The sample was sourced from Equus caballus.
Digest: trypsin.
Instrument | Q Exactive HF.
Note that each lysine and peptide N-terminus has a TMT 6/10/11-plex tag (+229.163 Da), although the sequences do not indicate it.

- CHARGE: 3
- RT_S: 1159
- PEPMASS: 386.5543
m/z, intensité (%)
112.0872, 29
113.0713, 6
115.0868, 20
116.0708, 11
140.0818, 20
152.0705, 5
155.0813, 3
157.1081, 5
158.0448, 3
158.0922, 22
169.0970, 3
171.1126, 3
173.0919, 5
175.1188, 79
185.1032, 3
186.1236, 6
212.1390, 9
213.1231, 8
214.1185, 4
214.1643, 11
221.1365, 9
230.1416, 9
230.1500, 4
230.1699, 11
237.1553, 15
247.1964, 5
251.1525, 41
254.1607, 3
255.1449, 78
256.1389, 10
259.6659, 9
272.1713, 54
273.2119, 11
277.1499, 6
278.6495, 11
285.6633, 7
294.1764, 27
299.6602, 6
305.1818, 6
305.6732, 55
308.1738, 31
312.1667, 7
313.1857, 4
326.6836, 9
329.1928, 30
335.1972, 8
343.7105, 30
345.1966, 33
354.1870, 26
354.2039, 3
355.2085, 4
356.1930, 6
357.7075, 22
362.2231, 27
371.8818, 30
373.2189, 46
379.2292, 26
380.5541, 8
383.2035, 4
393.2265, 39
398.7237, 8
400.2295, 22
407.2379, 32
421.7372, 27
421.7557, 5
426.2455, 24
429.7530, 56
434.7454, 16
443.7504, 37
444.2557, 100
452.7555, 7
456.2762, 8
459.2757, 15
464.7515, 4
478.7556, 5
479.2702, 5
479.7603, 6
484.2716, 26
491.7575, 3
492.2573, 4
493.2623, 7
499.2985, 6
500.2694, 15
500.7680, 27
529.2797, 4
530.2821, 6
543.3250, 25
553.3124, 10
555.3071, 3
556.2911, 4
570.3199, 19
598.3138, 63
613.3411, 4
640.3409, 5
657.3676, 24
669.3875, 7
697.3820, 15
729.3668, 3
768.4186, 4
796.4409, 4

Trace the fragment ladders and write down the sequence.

The precursor has m/z 386.5543 and charge 3+, which gives a neutral mass of 1156.641 Da.

y ions read from the C-terminal end; the starting point is water plus a proton (19.018):
y1 175.1188: +156.1010 = R
y2 272.1713: +97.0525 = P
y3 373.2189: +101.0476 = T
y4 444.2557: +71.0368 = A
y5 543.3250: +99.0693 = V
y6 657.3676: +114.0426 = N
What remains between the final y ion and the whole peptide (MH+)? 500.28 = a gap that may be D + R, after taking off the terminal +229.16 (this step gives no order)

Result: [500.28 Da]NVATPR, incomplete where a mass is shown.

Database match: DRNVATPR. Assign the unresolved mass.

[TMT6plex]-DR accounts for the 500.28 gap (calc. 500.291).
The whole peptide comes to 1156.652 Da, against 1156.641 measured.

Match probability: 99%
Annotated peaks: y4 444.26, y1 175.12, y2-NH3 255.14, b3-NH3 598.31, y2 272.17, y3 373.22, b2++ 251.15, b5++ 393.23, b6++ 443.75, b1 345.20, y7++ 407.24, b3++ 308.17, R-NH3 immonium 112.09, b2-NH3 484.27, y5 543.33, y6 657.37, y4-H2O 426.25, y1-NH3 158.09, b4++ 357.71, b6-H2O++ 434.75, b4-NH3 697.38, intact tag 230.17, y7-NH3++ 398.72, prec-H2O+++ 380.55, b3-NH3++ 299.66, y3-NH3 356.19, internal AT 173.09, y6-NH3 640.34, y1-H2O 157.11, b5-NH3 768.42, y7-NH3 796.44, y3-H2O 355.21, y4-NH3++ 214.12, y2-H2O 254.16, internal VA 171.11, internal AT-H2O 155.08